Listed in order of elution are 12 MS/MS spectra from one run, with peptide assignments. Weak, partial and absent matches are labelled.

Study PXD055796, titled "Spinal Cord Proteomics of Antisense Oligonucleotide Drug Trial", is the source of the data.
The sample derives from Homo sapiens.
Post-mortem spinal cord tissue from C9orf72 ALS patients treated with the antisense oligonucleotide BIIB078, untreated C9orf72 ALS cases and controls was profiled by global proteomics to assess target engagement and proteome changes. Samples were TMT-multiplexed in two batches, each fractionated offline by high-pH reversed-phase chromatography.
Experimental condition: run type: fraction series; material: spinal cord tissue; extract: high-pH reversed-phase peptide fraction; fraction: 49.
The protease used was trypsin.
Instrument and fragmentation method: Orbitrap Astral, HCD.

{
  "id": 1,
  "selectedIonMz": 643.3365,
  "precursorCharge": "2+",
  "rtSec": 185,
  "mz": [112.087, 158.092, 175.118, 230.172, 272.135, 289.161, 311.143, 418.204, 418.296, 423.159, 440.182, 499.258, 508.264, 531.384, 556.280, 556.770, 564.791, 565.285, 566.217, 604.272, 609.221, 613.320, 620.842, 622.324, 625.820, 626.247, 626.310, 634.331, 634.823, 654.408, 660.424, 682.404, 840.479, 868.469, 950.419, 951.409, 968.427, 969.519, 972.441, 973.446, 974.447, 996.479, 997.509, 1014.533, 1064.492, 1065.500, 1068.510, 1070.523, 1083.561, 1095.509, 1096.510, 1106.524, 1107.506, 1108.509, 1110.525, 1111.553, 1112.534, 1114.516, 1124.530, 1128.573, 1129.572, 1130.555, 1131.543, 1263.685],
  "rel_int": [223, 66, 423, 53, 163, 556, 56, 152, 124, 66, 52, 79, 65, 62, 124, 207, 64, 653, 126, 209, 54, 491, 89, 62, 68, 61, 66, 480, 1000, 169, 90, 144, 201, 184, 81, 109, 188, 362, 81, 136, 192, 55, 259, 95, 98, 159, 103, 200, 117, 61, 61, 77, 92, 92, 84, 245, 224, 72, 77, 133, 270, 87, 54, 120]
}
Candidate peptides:
1) (+304.21)-LLEGEENR plus a sodium ion in place of a proton (+21.982 Da), site not determined, 90%
Precursor neutral mass: 1284.658 Da
Peak labels:
175.118: y1
289.161: y2
418.204: y3
604.272: y5
418.296: b1
531.384: b2
682.404: b3
868.469: b5
997.509: b6
1111.553: b7
158.092: y1-NH3
272.135: y2-NH3
654.408: a3
840.479: a5
969.519: a6
1083.561: a7
634.331: precursor-H2O²⁺
634.823: precursor-NH3²⁺
112.087: imm. R-NH3

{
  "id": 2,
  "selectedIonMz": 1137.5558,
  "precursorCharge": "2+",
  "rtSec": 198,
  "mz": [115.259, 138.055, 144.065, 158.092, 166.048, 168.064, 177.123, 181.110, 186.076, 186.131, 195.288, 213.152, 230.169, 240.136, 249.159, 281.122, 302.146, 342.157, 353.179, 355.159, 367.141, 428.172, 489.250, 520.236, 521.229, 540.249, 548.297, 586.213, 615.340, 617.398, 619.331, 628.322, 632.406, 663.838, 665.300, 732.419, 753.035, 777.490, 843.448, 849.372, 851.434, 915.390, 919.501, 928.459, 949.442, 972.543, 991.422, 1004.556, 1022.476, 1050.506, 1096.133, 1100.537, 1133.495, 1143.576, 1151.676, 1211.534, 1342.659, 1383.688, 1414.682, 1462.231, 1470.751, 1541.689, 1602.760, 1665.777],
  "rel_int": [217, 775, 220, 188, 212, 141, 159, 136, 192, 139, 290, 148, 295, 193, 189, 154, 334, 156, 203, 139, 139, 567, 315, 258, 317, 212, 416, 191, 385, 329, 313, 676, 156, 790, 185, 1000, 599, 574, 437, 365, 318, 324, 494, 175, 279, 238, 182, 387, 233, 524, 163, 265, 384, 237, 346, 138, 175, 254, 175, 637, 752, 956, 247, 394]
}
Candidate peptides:
1) (+304.21)-NEAIQAAHDAVAQEGQC(+57.02)R at M+2, 75%
2) anything else, 25%
Precursor neutral mass: 2273.097 Da (M+2 peak)
Peak labels:
1133.495: y10
548.297: b2
619.331: b3
732.419: b4
158.092: y1-NH3
843.448: b5-NH3

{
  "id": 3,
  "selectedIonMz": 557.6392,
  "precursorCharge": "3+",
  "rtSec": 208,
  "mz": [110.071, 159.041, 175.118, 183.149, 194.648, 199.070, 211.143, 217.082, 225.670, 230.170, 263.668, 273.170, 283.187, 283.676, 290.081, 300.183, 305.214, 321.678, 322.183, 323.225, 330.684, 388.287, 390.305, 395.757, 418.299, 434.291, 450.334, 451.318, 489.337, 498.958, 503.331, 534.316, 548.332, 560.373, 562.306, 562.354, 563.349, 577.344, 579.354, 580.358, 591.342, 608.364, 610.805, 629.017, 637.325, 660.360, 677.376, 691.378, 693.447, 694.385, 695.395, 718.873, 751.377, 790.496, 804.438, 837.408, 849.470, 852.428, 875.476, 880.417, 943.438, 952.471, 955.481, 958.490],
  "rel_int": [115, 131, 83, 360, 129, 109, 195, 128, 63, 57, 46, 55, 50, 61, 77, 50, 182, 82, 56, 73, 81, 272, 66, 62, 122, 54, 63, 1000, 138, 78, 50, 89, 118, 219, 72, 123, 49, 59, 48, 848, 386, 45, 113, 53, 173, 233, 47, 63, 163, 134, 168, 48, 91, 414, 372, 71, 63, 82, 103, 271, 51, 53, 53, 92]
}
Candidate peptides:
1) (+304.21)-LAAEDATN(+0.98)EK(+304.21), 99%
Theoretical neutral mass: 1669.9020 Da
Precursor error: -3.7 ppm
Intensity explained: 39%
Precursor neutral mass: 1669.896 Da
Peak labels:
451.318: y1
580.358: y2
695.395: y3
418.299: b1
489.337: b2
560.373: b3
804.438: b5
875.476: b6
434.291: y1-NH3
562.354: y2-H2O
677.376: y3-H2O
849.470: y5-H2O
390.305: a1
305.214: cleaved tag

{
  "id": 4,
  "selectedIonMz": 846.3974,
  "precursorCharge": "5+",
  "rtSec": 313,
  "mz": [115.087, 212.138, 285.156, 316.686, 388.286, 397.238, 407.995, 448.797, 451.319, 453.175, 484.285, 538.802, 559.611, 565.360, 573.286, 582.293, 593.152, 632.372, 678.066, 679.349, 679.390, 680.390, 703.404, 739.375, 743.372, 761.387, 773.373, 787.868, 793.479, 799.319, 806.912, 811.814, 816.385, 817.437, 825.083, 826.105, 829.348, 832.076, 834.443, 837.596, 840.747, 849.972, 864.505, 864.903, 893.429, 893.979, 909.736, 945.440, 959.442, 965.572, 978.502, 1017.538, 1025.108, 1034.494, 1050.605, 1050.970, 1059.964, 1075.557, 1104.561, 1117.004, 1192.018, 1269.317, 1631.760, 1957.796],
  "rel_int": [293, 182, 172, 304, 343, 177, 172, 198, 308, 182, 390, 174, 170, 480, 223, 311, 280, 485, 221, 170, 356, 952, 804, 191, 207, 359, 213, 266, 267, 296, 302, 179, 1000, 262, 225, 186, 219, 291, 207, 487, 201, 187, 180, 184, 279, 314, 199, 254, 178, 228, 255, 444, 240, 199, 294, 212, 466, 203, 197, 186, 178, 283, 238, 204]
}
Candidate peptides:
1) (+304.21)-K(+304.21)DDGDSMC(+57.02)GGPGMSDPRAGGDATDSSQ(+0.98)TALDNK(+304.21) at M+1, 80%
2) (+304.21)-K(+304.21)DDGDSMC(+57.02)GGPGMSDPRAGGDATDSSQTALDNK(+304.21) at M+2, 10%
The 1 Da shift has two readings: isotope or deamidation.
Precursor neutral mass: 4226.951 Da (M+1 peak)
Peak labels (top candidate):
451.319: y1
565.360: y2
680.390: y3
793.479: y4
397.238: y4²⁺
864.505: y5
965.572: y6
484.285: b3²⁺
679.349: b7²⁺
787.868: b9²⁺
1631.760: b10
816.385: b10²⁺
864.903: b11²⁺
893.429: b12²⁺
1059.964: b15²⁺
538.802: y7-H2O²⁺
1050.970: b15-H2O²⁺

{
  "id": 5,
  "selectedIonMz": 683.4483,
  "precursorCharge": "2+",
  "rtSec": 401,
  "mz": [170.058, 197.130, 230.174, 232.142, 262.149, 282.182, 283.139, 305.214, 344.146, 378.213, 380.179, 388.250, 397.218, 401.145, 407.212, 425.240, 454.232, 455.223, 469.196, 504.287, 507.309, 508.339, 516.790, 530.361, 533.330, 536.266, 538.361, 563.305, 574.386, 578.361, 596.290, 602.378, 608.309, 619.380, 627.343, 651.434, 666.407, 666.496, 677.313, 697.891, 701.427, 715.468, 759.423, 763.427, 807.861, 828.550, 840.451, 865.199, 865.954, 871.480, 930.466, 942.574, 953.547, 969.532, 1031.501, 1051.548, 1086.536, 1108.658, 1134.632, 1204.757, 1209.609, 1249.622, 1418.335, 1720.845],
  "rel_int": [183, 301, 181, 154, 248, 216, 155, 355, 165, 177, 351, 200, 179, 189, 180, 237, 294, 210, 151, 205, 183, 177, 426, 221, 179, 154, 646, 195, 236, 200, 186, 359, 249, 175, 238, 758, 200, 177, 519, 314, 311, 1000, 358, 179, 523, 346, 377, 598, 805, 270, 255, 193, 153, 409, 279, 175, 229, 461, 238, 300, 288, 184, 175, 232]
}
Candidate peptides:
1) (+304.21)-PTVIISK(+304.21), 55%
2) anything else, 45%
Precursor neutral mass: 1364.882 Da
Peak labels:
651.434: y3
602.378: b3
715.468: b4
828.550: b5
574.386: a3
305.214: cleaved tag

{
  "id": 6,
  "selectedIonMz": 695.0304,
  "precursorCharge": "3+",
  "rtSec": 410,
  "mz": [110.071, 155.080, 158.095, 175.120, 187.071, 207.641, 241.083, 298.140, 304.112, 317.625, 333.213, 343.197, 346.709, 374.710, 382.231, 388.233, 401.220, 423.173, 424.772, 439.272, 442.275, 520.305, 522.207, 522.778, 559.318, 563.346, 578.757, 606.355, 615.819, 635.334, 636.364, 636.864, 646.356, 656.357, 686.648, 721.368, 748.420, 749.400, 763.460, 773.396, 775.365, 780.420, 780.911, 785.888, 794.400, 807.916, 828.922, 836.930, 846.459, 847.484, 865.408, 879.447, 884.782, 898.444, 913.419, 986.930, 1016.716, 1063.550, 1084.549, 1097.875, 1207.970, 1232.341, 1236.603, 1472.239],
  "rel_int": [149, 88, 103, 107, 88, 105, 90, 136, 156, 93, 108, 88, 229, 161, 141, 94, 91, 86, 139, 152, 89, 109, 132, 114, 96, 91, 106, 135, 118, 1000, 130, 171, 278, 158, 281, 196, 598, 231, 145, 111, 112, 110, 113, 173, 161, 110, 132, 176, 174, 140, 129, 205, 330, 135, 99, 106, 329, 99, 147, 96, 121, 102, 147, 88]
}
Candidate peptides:
1) (+304.21)-SQN(+0.98)IVTDSSSLSAEAIR, 98%
Theoretical neutral mass: 2082.0765 Da
Precursor error: -3.4 ppm
Intensity explained: 30%
Precursor neutral mass: 2082.069 Da
Peak labels:
175.120: y1
559.318: y5
646.356: y6
846.459: y8
1236.603: y12
520.305: b2
635.334: b3
748.420: b4
847.484: b5
1063.550: b7
158.095: y1-NH3
773.396: y15-H2O²⁺
304.112: int. TDS

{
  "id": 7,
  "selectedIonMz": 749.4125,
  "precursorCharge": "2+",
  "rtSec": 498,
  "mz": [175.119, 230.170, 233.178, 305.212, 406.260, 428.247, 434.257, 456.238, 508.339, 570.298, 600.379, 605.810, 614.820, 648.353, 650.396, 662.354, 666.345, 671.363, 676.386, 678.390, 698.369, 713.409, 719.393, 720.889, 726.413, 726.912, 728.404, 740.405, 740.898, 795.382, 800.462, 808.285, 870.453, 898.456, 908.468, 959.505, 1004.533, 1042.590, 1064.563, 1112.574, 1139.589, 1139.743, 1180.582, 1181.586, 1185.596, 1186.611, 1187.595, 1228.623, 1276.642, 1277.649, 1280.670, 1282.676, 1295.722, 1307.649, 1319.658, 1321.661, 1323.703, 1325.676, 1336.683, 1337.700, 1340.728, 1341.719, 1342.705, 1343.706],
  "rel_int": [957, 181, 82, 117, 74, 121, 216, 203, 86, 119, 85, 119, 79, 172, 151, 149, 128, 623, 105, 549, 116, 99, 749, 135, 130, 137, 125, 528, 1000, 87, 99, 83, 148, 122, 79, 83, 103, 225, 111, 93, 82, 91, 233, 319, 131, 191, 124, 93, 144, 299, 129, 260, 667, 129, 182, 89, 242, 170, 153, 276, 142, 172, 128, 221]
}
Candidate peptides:
1) (+304.21)-EIEAEIQALR with a sodium ion in place of a proton (+21.982 Da); the site is not settled, 90%
Precursor neutral mass: 1496.810 Da
Peak labels:
175.119: y1
600.379: y5
800.462: y7
1042.590: y9
456.238: b1
698.369: b3
898.456: b5
1139.589: b7
1323.703: b9
428.247: a1
870.453: a5
740.405: precursor-H2O²⁺
740.898: precursor-NH3²⁺
305.212: cleaved tag

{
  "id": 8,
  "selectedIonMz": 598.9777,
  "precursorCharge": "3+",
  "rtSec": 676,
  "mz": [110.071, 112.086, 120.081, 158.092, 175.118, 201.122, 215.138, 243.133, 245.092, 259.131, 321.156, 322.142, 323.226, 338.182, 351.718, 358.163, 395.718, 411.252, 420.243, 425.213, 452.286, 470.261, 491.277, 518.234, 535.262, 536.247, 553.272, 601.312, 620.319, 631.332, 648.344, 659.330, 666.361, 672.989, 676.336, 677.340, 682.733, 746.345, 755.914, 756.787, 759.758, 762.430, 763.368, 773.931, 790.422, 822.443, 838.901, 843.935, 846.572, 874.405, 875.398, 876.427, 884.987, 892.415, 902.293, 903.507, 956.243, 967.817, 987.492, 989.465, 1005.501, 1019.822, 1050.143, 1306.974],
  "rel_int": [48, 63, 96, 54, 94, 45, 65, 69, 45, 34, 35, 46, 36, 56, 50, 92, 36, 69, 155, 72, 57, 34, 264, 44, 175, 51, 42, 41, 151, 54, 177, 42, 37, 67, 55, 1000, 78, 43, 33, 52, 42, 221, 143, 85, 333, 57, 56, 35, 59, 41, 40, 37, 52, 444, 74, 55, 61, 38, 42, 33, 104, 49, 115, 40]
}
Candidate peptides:
1) (+304.21)-DAEGILED(-18.01)LQSYR, 50%
2) (+304.21)-DAEGILEDLQS(-18.01)YR, 15%
3) anything else, 35%
Localization is not certain.
Precursor neutral mass: 1793.911 Da
Peak labels (top candidate):
175.118: y1
338.182: y2
425.213: y3
553.272: y4
666.361: y5
763.368: y6
892.415: y7
1005.501: y8
420.243: b1
491.277: b2
620.319: b3
677.340: b4
790.422: b5
903.507: b6
158.092: y1-NH3
321.156: y2-NH3
535.262: y4-H2O
536.247: y4-NH3
648.344: y5-H2O
746.345: y6-NH3
874.405: y7-H2O
987.492: y8-H2O
659.330: b4-H2O
762.430: a5
215.138: int. LE-CO
243.133: int. LE
112.086: imm. R-NH3

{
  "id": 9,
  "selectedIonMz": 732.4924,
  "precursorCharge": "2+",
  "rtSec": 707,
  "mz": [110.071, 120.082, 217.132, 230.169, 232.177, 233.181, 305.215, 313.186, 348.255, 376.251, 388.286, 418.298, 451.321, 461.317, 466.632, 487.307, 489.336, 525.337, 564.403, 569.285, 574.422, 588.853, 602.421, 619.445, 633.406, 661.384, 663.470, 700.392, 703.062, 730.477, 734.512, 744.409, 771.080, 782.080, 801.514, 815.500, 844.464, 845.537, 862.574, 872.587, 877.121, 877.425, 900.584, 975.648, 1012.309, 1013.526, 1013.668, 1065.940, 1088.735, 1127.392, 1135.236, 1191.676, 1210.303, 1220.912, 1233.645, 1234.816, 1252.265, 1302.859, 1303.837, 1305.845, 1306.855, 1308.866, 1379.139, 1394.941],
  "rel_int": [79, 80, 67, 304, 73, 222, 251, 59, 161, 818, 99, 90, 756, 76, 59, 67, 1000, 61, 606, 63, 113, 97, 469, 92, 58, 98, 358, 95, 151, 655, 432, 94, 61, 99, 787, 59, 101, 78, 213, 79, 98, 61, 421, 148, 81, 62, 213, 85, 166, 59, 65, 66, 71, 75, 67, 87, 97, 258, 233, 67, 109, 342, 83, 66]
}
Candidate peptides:
1) (+304.21)-ALLQLGLK(+304.21), 99%
Theoretical neutral mass: 1462.9732 Da
Precursor error: -2.0 ppm
Intensity explained: 54%
Precursor neutral mass: 1462.970 Da
Peak labels:
451.321: y1
564.403: y2
734.512: y4
862.574: y5
975.648: y6
1088.735: y7
376.251: b1
489.336: b2
602.421: b3
730.477: b4
900.584: b6
1013.668: b7
845.537: y5-NH3
348.255: a1
574.422: a3
872.587: a6
305.215: cleaved tag

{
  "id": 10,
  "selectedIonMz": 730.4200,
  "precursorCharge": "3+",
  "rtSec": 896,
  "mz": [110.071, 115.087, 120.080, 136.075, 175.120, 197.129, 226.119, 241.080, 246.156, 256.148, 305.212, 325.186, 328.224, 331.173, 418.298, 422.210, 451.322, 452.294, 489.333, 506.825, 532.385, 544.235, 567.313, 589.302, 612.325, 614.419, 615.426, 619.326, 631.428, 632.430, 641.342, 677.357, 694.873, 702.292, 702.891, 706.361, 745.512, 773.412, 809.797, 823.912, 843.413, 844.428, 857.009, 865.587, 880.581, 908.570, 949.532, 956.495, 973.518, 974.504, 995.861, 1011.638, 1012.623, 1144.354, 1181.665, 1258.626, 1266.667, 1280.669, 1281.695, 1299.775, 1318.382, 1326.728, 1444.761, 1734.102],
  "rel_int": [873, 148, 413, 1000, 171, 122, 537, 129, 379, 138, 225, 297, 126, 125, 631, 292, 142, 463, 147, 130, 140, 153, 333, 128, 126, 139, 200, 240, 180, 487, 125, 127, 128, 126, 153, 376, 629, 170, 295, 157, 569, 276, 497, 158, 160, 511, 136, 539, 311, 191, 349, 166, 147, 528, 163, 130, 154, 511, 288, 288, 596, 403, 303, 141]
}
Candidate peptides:
1) (+304.21)-ILTIYPQVLHSLMEAR at M+1, 99%
Theoretical neutral mass: 2187.2410 Da
Intensity explained: 45%
Precursor neutral mass: 2188.238 Da (M+1 peak)
Peak labels:
175.120: y1
246.156: y2
619.326: y5
706.361: y6
843.413: y7
422.210: y7²⁺
956.495: y8
1280.669: y11
418.298: b1
632.430: b3
745.512: b4
908.570: b5
614.419: b3-H2O
880.581: a5
325.186: int. PQV
328.224: int. LTI
110.071: imm. H
136.075: imm. Y
305.212: cleaved tag
615.426: b3-H2O M+1

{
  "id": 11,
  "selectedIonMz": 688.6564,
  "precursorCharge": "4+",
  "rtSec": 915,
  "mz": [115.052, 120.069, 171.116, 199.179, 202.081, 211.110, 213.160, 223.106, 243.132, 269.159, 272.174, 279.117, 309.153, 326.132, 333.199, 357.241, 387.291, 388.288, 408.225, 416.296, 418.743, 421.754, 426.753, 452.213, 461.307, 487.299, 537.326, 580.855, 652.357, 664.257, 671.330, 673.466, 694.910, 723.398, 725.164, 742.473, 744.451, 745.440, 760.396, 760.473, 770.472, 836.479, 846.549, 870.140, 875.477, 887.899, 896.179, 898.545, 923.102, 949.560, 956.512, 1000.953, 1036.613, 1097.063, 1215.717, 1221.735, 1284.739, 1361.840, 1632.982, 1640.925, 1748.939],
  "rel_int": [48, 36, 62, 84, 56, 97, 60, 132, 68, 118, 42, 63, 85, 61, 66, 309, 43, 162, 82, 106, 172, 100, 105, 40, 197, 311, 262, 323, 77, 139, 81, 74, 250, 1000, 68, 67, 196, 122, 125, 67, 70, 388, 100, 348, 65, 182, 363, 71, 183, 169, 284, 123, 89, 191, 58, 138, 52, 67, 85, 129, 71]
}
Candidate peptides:
1) (+304.21)-AFEALLSNIVK(+304.21)PVASDIQAR at M+1, 98%
Theoretical neutral mass: 2749.5987 Da
Intensity explained: 33%
Precursor neutral mass: 2750.596 Da (M+1 peak)
Peak labels:
487.299: y4
760.396: y7
956.512: y9
694.910: y10²⁺
744.451: y11²⁺
652.357: b3
723.398: b4
836.479: b5
949.560: b6
1036.613: b7

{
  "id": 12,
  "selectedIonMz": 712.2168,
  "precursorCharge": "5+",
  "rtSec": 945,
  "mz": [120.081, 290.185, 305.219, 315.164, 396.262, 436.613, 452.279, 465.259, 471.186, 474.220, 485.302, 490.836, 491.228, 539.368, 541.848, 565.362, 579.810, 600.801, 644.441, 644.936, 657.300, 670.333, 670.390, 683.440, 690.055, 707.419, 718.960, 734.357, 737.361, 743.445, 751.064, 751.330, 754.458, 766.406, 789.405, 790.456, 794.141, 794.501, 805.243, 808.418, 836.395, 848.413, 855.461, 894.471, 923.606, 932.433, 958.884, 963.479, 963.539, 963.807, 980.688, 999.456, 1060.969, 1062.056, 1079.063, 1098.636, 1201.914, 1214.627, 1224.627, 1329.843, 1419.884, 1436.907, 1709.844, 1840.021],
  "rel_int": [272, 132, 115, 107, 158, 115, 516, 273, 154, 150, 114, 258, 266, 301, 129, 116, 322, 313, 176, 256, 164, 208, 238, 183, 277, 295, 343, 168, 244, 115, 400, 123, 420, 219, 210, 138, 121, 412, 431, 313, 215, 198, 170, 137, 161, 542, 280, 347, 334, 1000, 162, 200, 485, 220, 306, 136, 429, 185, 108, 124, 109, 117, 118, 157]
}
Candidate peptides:
1) (+304.21)-YSDFDLLNNSLQIAGLSLPLPPK(+304.21)K(+304.21) at M+1, 60%
2) anything else, 40%
Precursor neutral mass: 3556.048 Da (M+1 peak)
Peak labels:
980.688: y3
490.836: y3²⁺
539.368: y4²⁺
644.441: y6²⁺
670.333: b3
932.433: b5
120.081: imm. F